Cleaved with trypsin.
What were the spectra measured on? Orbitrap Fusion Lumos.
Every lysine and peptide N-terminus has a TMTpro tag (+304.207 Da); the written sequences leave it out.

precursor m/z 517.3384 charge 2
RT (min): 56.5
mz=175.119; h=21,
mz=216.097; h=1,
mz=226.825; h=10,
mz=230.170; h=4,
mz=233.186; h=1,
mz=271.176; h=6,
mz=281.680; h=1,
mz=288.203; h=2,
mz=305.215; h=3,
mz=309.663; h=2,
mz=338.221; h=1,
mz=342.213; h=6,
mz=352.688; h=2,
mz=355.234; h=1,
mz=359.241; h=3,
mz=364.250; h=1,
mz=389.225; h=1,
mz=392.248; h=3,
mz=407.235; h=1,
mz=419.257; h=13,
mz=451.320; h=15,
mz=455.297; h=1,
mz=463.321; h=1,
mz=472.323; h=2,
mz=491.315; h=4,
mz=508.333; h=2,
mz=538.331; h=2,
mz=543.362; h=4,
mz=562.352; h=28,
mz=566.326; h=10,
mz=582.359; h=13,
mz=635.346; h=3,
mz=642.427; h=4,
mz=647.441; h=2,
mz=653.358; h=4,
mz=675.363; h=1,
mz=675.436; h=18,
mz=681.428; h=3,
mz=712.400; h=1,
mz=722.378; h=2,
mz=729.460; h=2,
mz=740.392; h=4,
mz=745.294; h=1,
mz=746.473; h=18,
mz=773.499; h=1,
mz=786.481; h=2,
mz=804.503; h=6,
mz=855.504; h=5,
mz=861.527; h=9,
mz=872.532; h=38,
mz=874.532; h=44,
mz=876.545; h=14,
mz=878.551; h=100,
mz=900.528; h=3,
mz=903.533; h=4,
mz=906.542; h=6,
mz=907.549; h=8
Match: SVAIALR
Certainty: 0.99
Modifications: only the fixed ones; Calculated mass: 1032.6616 Da; Backbone bonds with an ion: 6 of 6; Residues the ladder does not order: none
Fragment assignments:
mz=175.119; h=21; ion=y1,
mz=216.097; h=1; ion=?,
mz=226.825; h=10; ion=?,
mz=230.170; h=4; ion=?,
mz=233.186; h=1; ion=?,
mz=271.176; h=6; ion=y2-NH3,
mz=281.680; h=1; ion=?,
mz=288.203; h=2; ion=y2,
mz=305.215; h=3; ion=whole tag,
mz=309.663; h=2; ion=?,
mz=338.221; h=1; ion=?,
mz=342.213; h=6; ion=y3-NH3,
mz=352.688; h=2; ion=?,
mz=355.234; h=1; ion=internal VAIA,
mz=359.241; h=3; ion=y3,
mz=364.250; h=1; ion=a1,
mz=389.225; h=1; ion=?,
mz=392.248; h=3; ion=b1,
mz=407.235; h=1; ion=?,
mz=419.257; h=13; ion=?,
mz=451.320; h=15; ion=?,
mz=455.297; h=1; ion=y4-NH3,
mz=463.321; h=1; ion=a2,
mz=472.323; h=2; ion=y4,
mz=491.315; h=4; ion=b2,
mz=508.333; h=2; ion=prec-H2O^2+,
mz=538.331; h=2; ion=?,
mz=543.362; h=4; ion=y5,
mz=562.352; h=28; ion=b3,
mz=566.326; h=10; ion=?,
mz=582.359; h=13; ion=?,
mz=635.346; h=3; ion=?,
mz=642.427; h=4; ion=y6,
mz=647.441; h=2; ion=a4,
mz=653.358; h=4; ion=?,
mz=675.363; h=1; ion=?,
mz=675.436; h=18; ion=b4,
mz=681.428; h=3; ion=?,
mz=712.400; h=1; ion=?,
mz=722.378; h=2; ion=?,
mz=729.460; h=2; ion=?,
mz=740.392; h=4; ion=?,
mz=745.294; h=1; ion=?,
mz=746.473; h=18; ion=b5,
mz=773.499; h=1; ion=?,
mz=786.481; h=2; ion=?,
mz=804.503; h=6; ion=?,
mz=855.504; h=5; ion=?,
mz=861.527; h=9; ion=?,
mz=872.532; h=38; ion=?,
mz=874.532; h=44; ion=?,
mz=876.545; h=14; ion=?,
mz=878.551; h=100; ion=?,
mz=900.528; h=3; ion=?,
mz=903.533; h=4; ion=?,
mz=906.542; h=6; ion=?,
mz=907.549; h=8; ion=?